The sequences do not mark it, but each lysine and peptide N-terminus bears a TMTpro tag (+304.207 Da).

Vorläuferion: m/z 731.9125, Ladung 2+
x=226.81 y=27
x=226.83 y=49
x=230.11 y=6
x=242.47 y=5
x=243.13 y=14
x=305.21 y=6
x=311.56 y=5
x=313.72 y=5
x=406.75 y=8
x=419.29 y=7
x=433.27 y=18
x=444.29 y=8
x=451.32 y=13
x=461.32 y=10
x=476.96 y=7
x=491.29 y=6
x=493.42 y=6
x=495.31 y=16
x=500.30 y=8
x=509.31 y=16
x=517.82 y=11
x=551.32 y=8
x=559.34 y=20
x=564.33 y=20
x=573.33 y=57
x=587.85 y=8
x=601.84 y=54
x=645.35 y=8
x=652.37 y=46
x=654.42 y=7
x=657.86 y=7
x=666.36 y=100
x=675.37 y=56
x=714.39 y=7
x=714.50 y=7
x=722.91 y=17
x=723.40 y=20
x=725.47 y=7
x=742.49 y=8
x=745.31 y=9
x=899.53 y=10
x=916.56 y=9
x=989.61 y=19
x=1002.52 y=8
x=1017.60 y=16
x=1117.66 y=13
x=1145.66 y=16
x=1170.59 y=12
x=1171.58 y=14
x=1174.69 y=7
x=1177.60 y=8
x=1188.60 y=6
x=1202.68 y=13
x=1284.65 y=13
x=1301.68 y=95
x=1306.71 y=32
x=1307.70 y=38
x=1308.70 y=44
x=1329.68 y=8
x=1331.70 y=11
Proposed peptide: RPLASSTQGEL (0.99)
Modified residues: only the fixed ones | Formula: C56[13C]7H108N16[15N]2O21 | Monoisotopic mass: 1461.8112 Da | Intensity explained: 44% | Protein: ABC-type nitrate transporter, permease protein (nrtB, Q6MLI8) | Location: 243-253 | Precursor neutral mass: 1461.810 Da | Residues the ladder does not order: P2-A4
Interpreted peaks: 1002.52 = y10; 461.32 = b1; 742.49 = b4; 916.56 = b6; 1017.60 = b7; 509.31 = b7++; 1145.66 = b8; 573.33 = b8++; 1202.68 = b9; 601.84 = b9++; 1331.70 = b10; 666.36 = b10++; 243.13 = y2-H2O; 654.42 = b3-NH3; 725.47 = b4-NH3; 406.75 = b5-NH3++; 899.53 = b6-NH3; 500.30 = b7-H2O++; 564.33 = b8-H2O++; 657.86 = b10-NH3++; 714.50 = a4; 989.61 = a7; 1117.66 = a8; 1174.69 = a9; 722.91 = prec-H2O++; 723.40 = prec-NH3++; 305.21 = cleaved tag

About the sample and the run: The material is from Bdellovibrio bacteriovorus HD100. The sample: strain: HD100 and K-12 MG1655; material: cell pellet; genotype: wild type; medium: Ca/HEPES buffer. Digestion of the proteins employed trypsin. The instrument was Orbitrap Fusion Lumos.